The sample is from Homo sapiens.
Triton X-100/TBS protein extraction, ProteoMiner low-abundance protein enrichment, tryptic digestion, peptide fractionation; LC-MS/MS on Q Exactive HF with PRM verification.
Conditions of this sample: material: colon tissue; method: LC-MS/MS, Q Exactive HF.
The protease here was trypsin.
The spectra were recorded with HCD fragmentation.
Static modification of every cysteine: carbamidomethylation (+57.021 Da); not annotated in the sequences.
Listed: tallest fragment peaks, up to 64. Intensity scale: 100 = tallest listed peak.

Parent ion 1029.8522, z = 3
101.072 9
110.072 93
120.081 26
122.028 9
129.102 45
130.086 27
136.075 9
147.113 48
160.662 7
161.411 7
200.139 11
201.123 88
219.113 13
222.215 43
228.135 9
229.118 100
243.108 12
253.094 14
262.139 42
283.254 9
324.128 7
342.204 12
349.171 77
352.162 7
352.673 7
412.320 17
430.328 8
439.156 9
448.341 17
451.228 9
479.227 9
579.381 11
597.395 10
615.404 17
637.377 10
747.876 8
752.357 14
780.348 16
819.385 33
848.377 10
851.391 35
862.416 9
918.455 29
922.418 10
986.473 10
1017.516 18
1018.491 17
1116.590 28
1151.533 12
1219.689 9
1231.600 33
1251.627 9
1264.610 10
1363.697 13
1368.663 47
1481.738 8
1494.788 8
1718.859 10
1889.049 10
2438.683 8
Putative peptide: DLIDEGHAATQLVNQLHDVVVENNLSDK isolated at M+1, probability 85%
Mods: none
Formula: C131H212N38O48
Cleavages seen: 18 of 27
Protein: Replication factor C subunit 4 (RFC4, P35249)
Residues: 295-322
Explained peaks:
m/z 101.072: imm Q
m/z 110.072: imm H
m/z 129.102: y1-H2O
m/z 130.086: y1-NH3
m/z 147.113: y1
m/z 200.139: int(NL-CO)
m/z 201.123: a2
m/z 228.135: int(NL)
m/z 229.118: b2
m/z 243.108: int(NQ)
m/z 253.094: int(HD)
m/z 262.139: y2
m/z 324.128: int(EGH)
m/z 342.204: b3
m/z 349.171: y3
m/z 352.162: int(HDV)
m/z 439.156: int(DEGH)
m/z 451.228: int(HDVV)
m/z 752.357: a7
m/z 780.348: b7
m/z 819.385: y7
m/z 851.391: b8
m/z 918.455: y8
m/z 922.418: b9
m/z 1017.516: y9
m/z 1116.590: y10
m/z 1151.533: b11
m/z 1231.600: y11
m/z 1264.610: b12
m/z 1363.697: b13
m/z 1368.663: y12
m/z 1481.738: y13
m/z 1718.859: b16